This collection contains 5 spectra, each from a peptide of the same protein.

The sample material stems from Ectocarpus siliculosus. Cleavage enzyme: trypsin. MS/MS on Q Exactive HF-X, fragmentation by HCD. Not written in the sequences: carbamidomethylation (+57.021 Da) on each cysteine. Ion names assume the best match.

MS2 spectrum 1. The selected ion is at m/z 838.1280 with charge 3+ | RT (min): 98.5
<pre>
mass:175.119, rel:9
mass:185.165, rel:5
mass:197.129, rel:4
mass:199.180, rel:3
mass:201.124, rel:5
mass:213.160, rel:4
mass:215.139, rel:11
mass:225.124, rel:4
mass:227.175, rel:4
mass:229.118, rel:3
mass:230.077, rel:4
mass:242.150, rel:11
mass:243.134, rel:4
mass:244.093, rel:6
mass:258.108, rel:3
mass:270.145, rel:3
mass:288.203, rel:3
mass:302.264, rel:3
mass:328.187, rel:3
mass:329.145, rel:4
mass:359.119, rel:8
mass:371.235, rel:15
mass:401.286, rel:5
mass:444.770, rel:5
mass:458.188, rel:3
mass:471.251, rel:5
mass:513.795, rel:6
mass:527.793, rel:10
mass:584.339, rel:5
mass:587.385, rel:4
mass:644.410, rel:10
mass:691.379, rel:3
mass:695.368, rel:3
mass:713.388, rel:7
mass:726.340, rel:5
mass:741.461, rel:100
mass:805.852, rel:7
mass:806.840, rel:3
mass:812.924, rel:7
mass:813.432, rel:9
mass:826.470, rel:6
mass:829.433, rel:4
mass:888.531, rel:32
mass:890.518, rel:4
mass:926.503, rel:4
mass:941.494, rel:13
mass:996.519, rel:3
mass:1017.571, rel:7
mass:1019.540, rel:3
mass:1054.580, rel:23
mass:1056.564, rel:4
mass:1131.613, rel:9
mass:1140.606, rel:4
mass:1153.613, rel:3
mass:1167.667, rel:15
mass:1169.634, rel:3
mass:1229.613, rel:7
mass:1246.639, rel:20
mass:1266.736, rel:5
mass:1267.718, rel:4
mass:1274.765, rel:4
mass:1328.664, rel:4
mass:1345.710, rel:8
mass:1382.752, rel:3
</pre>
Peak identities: 175.119 is y1, 288.203 is y2, 401.286 is y3, 587.385 is y5, 644.410 is y6, 741.461 is y7, 371.235 is y7^2, 888.531 is y8, 444.770 is y8^2, 1017.571 is y9, 1131.613 is y10, 1246.639 is y11, 1345.710 is y12, 242.150 is b2, 713.388 is b6, 826.470 is b7, 941.494 is b8, 471.251 is b8^2, 1054.580 is b9, 527.793 is b9^2, 1167.667 is b10, 584.339 is b10^2, 1266.736 is b11, 691.379 is b12^2, 812.924 is b14^2, 1169.634 is b21^2, 1229.613 is y11-NH3, 225.124 is b2-NH3, 695.368 is b6-H2O, 185.165 is internal VL-CO, 199.180 is internal LL-CO, 201.124 is internal LD-CO, 213.160 is internal VL, 227.175 is internal LL, 229.118 is internal LD, 230.077 is internal DN, 244.093 is internal NE, 258.108 is internal QE, 328.187 is internal VLD, 329.145 is internal VDN, 359.119 is internal DNE, 458.188 is internal VDNE, 813.432 is b14^2 isotope
Peptide candidates:
- LQEDKVLDLLVDNEFPGSVLIR, confident

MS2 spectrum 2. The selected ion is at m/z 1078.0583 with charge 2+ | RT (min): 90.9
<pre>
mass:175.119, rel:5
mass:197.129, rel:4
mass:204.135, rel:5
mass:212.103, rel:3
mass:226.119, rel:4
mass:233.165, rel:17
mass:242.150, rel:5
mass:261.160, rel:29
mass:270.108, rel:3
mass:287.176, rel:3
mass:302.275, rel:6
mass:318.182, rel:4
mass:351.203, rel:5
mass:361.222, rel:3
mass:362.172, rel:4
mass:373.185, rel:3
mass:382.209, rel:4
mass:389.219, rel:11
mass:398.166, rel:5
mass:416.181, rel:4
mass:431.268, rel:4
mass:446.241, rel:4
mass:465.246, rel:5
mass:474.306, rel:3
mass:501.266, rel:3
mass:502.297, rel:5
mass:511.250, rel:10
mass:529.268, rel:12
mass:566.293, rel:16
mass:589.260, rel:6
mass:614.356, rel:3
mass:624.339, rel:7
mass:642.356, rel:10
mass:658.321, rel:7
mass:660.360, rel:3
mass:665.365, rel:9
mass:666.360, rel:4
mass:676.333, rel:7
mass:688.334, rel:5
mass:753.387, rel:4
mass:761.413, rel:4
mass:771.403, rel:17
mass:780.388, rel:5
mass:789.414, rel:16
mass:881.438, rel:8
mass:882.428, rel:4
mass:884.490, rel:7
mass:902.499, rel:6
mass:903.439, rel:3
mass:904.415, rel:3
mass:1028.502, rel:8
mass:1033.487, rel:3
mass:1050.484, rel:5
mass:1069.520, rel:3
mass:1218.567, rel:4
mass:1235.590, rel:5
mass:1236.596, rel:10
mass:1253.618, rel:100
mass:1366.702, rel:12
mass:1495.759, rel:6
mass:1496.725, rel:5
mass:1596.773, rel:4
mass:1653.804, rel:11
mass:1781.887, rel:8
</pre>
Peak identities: 204.135 is y2, 351.203 is y3, 465.246 is y4, 566.293 is y5, 665.365 is y6, 780.388 is y7, 881.438 is y8, 1028.502 is y9, 1253.618 is y11, 1366.702 is y12, 1495.759 is y13, 1653.804 is y15, 1781.887 is y17, 261.160 is b2, 431.268 is b4, 502.297 is b5, 789.414 is b8, 902.499 is b9, 1236.596 is y11-NH3, 882.428 is y17-H2O^2, 642.356 is b7-H2O, 771.403 is b8-H2O, 884.490 is b9-H2O, 233.165 is a2, 474.306 is a5, 226.119 is internal PQ, 242.150 is internal IGA, 318.182 is internal FIG, 373.185 is internal PQF, 389.219 is internal FIGA, 589.260 is internal PQFTD, 688.334 is internal PQFTDV
Peptide candidates:
- IFIGAGTEIPQFTDVTNFGK, confident

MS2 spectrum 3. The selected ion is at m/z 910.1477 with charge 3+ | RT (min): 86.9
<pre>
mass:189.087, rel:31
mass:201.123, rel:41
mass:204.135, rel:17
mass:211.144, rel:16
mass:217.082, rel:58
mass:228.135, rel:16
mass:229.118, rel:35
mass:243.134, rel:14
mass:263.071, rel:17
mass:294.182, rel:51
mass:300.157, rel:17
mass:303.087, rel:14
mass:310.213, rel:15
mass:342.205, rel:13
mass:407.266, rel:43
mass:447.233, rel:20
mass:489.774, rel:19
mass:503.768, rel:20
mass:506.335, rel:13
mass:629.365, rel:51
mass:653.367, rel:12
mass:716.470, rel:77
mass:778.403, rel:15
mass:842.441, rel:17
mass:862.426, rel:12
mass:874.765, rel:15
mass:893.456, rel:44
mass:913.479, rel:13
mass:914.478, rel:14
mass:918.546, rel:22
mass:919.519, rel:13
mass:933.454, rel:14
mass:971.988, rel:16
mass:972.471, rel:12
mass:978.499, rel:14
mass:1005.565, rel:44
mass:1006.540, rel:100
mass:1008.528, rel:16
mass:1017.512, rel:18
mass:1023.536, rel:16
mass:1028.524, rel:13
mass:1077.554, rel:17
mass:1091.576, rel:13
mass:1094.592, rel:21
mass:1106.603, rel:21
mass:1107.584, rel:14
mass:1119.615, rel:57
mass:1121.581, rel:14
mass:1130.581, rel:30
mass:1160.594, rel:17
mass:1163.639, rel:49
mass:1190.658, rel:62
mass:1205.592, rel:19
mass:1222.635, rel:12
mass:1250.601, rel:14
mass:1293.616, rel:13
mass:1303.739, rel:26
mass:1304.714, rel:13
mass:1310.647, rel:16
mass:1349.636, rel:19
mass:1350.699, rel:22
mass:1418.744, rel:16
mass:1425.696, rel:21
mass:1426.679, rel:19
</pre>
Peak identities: 294.182 is y2, 407.266 is y3, 204.135 is y3^2, 506.335 is y4, 310.213 is y5^2, 716.470 is y6, 918.546 is y8, 1005.565 is y9, 1106.603 is y10, 1163.639 is y11, 1310.647 is y12, 1425.696 is y13, 893.456 is b8, 447.233 is b8^2, 1006.540 is b9, 503.768 is b9^2, 1119.615 is b10, 1190.658 is b11, 1303.739 is b12, 1418.744 is b13, 862.426 is b16^2, 1293.616 is y12-NH3, 189.087 is internal TS, 201.123 is internal DL-CO, 211.144 is internal PL, 229.118 is internal DL, 263.071 is internal DM[+15.9949], 300.157 is internal ALD, 342.205 is internal DLL
Peptide candidates:
- ITLHQGQDLLALDM[+15.9949]GTSSDPLVIFK, confident

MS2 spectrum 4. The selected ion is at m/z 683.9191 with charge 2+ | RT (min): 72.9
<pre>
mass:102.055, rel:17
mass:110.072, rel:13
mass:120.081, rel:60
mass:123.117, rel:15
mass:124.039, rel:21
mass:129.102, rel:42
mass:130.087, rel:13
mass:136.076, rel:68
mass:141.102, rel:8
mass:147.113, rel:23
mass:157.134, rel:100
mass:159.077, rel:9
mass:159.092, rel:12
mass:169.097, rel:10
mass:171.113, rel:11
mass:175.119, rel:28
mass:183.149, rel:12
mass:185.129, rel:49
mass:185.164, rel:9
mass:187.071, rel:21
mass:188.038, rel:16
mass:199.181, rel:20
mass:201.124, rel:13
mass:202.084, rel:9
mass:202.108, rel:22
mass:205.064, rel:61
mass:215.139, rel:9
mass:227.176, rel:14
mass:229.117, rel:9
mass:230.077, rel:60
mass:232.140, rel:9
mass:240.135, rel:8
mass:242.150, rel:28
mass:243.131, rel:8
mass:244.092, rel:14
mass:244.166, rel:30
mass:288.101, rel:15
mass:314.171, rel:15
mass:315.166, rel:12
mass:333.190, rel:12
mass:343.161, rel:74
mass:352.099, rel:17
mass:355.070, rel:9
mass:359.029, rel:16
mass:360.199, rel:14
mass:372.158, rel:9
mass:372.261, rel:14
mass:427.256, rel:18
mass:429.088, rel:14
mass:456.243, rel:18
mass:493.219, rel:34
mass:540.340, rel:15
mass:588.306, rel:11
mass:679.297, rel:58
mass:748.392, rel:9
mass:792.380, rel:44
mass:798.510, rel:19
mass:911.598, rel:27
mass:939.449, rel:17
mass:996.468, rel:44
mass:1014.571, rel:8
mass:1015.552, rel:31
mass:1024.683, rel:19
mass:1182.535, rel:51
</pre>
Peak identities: 147.113 is y1, 244.166 is y2, 372.261 is y3, 798.510 is y7, 911.598 is y8, 1024.683 is y9, 230.077 is b2, 343.161 is b3, 456.243 is b4, 129.102 is y1-H2O, 130.087 is y1-NH3, 202.084 is a2, 315.166 is a3, 314.171 is internal LAE, 427.256 is internal ILAE, 102.055 is Imm-E
Peptide candidates:
- NDIILAELLKPK, confident
Apparently also in the isolation window: ALGEGFLWCTGR, charge 2, m/z 683.83; its peaks: 175.119 is y1, 185.129 is b2, 232.140 is y2, 242.150 is b3, 333.190 is y3, 493.219 is y4, 679.297 is y5, 792.380 is y6, 939.449 is y7, 996.468 is y8, 1182.535 is y10

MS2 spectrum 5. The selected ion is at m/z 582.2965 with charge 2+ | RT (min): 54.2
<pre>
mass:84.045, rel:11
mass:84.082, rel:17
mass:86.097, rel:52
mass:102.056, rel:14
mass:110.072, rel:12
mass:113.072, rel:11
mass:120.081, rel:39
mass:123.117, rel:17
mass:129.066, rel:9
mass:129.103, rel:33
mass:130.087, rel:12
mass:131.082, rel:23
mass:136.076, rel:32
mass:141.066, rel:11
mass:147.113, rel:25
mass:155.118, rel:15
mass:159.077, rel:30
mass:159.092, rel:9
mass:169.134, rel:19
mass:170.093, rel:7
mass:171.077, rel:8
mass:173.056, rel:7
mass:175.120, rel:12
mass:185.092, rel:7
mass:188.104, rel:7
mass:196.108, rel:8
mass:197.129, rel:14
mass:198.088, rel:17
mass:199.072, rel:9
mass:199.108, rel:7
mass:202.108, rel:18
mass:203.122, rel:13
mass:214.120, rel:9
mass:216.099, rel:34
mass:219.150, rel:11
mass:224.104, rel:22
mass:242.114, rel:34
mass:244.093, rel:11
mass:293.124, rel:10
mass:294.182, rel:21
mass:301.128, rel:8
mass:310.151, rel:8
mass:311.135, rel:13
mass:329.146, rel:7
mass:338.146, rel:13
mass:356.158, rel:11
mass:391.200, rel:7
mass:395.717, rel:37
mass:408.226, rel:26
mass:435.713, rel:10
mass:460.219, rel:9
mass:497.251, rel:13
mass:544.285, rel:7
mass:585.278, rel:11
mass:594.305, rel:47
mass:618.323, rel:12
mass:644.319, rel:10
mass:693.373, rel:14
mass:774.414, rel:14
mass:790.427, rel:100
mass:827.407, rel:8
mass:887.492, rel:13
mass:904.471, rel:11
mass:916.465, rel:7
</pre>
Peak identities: 147.113 is y1, 294.182 is y2, 408.226 is y3, 594.305 is y4, 693.373 is y5, 790.427 is y6, 395.717 is y6^2, 904.471 is y7, 159.077 is b2, 129.103 is y1-H2O, 130.087 is y1-NH3, 391.200 is y3-NH3, 141.066 is b2-H2O, 242.114 is b3-H2O, 356.158 is b4-H2O, 131.082 is a2, 169.134 is internal PV-CO, 188.104 is internal TN-CO, 197.129 is internal PV, 198.088 is internal TN-H2O, 216.099 is internal TN, 301.128 is internal WN, 497.251 is internal NPVW, 644.319 is internal PVWNF, 84.082 is Imm-K-NH3, 120.081 is Imm-F, 159.092 is Imm-W
Peptide candidates:
- GTTNPVWNFK, confident

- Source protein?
  C2 domain-containing protein (Esi_0145_0010, D8LF87).